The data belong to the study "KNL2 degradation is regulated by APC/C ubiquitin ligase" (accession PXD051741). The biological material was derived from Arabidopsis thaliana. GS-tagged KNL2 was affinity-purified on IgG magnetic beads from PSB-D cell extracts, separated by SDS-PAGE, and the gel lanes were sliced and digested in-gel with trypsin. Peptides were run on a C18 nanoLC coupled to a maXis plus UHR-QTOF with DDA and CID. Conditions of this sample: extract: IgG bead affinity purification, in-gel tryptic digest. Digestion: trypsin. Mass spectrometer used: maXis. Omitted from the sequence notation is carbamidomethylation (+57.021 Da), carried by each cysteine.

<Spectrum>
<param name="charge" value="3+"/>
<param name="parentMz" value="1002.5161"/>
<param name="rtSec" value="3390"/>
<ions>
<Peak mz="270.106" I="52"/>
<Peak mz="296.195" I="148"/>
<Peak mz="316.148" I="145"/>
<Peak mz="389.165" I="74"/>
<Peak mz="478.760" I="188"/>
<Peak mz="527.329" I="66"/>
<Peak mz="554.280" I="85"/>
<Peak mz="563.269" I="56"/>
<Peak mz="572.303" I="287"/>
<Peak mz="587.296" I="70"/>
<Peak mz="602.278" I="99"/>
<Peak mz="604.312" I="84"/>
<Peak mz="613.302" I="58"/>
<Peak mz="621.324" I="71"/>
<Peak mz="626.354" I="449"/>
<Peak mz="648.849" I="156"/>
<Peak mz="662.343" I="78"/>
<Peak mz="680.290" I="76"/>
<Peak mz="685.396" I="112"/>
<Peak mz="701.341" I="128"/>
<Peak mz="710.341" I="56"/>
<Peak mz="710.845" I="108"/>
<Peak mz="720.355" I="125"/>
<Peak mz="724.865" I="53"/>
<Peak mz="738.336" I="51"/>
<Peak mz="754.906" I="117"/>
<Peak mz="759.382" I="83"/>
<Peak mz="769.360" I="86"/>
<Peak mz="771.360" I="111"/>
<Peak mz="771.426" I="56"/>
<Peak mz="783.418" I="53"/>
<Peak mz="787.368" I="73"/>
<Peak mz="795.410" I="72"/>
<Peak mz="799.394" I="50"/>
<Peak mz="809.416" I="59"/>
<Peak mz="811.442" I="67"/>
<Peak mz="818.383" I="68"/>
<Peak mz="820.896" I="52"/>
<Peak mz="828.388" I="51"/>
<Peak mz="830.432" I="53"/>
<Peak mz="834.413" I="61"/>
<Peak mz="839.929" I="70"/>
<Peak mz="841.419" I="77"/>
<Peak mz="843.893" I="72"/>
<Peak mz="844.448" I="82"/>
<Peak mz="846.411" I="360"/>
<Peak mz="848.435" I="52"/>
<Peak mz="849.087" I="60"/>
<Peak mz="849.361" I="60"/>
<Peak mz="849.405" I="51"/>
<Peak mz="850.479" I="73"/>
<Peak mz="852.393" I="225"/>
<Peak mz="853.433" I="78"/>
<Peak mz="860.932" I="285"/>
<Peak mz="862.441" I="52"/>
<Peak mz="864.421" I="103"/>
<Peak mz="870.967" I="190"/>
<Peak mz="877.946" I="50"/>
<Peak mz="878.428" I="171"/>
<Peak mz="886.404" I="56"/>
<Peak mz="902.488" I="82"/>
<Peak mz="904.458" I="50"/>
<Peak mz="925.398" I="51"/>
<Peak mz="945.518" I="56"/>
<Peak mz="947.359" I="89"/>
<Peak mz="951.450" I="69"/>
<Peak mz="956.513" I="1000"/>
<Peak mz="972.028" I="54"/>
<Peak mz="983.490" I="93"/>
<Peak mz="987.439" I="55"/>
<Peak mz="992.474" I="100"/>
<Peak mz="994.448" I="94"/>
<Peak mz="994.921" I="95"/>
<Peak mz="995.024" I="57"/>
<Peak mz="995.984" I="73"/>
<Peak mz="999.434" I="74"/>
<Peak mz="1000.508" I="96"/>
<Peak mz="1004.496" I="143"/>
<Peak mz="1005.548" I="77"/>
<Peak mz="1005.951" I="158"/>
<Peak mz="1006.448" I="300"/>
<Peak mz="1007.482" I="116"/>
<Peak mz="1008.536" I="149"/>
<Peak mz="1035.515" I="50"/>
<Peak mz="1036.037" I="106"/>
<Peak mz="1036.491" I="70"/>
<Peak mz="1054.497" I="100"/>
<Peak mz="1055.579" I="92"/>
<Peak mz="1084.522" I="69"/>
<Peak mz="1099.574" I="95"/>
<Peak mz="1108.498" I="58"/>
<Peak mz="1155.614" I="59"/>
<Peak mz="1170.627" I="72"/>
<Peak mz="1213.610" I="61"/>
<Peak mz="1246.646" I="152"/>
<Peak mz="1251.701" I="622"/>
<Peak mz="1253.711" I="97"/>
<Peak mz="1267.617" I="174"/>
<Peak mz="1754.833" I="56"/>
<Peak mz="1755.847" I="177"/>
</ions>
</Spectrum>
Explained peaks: y5+ at 527.329, y7+ at 685.396, y10+ at 956.513, y10++ at 478.760, y11+ at 1055.579, y13+ at 1251.701, y13++ at 626.354, b3+ at 316.148, b8+ at 769.360, b11+ at 1054.497, b13+ at 1267.617, b18+ at 1754.833, b11-H2O+ at 1036.491, int. VPV at 296.195, int. TATD at 389.165
Possible peptides:
  DLSPPSTADAVNVTATDVPVVPSSSAPGVVR | 0.90
Mods: none
Theoretical neutral mass: 3004.5353 Da
Backbone bonds with an ion: 9 of 30
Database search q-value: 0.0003
Neutral mass: 3004.526 Da
Order not shown by the fragments: D1-S3, P4-A8, D9-V11, N12-V13, T14-V18, P19-V20, P22-S24, S25-A26, P27-R31